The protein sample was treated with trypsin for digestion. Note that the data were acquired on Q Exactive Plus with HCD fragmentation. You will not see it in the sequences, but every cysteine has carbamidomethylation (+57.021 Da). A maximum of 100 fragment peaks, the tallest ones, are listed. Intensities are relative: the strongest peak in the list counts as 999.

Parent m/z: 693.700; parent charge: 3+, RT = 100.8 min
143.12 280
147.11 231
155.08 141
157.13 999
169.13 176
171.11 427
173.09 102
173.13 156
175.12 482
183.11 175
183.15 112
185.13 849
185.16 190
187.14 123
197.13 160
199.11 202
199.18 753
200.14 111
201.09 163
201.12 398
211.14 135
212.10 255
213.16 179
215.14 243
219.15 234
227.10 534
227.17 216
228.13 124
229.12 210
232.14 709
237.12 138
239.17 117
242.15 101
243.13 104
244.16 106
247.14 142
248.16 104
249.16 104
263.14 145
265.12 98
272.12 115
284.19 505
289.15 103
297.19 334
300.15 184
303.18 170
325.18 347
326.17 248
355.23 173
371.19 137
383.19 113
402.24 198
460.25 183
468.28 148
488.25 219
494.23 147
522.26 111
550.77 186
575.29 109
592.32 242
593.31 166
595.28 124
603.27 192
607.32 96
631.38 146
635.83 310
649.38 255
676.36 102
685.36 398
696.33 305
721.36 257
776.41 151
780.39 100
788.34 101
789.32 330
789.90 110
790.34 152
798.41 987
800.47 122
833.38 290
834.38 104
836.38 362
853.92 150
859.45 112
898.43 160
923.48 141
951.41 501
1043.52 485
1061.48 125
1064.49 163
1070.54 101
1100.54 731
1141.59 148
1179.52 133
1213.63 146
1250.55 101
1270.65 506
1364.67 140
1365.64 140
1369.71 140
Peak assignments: 175.12: y1 | 232.14: y2 | 494.23: y4 | 595.28: y5 | 696.33: y6 | 833.38: y7 | 1043.52: y9 | 522.26: y9^2 | 1100.54: y10 | 550.77: y10^2 | 1213.63: y11 | 607.32: y11^2 | 1270.65: y12 | 635.83: y12^2 | 1369.71: y13 | 685.36: y13^2 | 798.41: y15^2 | 185.13: b2 | 284.19: b3 | 355.23: b4 | 789.90: y15-NH3^2 | 853.92: y16-H2O^2 | 157.13: a2 | 228.13: internal-GLG | 300.15: internal-VAE | 325.18: internal-GLGP | 326.17: internal-PEV | 383.19: internal-PEVG
Rank 1: AIVAEPEVGLGPLHTTFDGR
Probability correct: 99%
Formula: C93H147N25O29
Monoisotopic mass: 2078.0797 Da
Matched intensity: 42%
Bond coverage: 15 of 19
Measured neutral mass: 2078.078 Da
Order not fixed by the main ion series: A1-I2, P6-E7, P12-L13, F17-D18